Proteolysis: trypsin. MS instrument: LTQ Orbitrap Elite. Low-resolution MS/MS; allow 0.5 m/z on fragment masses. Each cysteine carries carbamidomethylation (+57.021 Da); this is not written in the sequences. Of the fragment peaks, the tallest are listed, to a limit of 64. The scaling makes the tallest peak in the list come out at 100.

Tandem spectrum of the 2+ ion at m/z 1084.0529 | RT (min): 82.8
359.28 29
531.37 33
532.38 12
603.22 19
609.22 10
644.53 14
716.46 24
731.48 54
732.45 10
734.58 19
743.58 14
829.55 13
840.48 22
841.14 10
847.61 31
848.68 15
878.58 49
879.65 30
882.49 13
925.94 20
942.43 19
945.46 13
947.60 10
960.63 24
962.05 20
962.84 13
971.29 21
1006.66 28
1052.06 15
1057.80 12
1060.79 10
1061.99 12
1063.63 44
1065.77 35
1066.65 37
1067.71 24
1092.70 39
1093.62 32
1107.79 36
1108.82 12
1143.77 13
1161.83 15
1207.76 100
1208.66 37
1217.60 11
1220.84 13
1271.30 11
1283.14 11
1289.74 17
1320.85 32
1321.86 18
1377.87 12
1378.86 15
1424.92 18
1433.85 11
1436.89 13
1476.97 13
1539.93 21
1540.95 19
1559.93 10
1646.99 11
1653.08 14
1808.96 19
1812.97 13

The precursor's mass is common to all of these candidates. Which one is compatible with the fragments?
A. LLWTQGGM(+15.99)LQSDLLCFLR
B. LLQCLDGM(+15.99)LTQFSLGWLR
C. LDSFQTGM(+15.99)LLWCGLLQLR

B, sequence LLQCLDGM(+15.99)LTQFSLGWLR. Matched b and y ions by option: 2 for A, 18 for B and 1 for C.

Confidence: 99%
Marked peaks: 531.37: y4, 644.53: y5, 731.48: y6, 878.58: y7, 1006.66: y8, 1107.79: y9, 1220.84: y10, 1424.92: y12, 1539.93: y13, 1812.97: y15, 971.29: y16++, 743.58: b6, 947.60: b8, 1289.74: b11, 1436.89: b12, 532.38: y4 iso1, 732.45: y6 iso1, 879.65: y7 iso1, 1108.82: y9 iso1, 1540.95: y13 iso1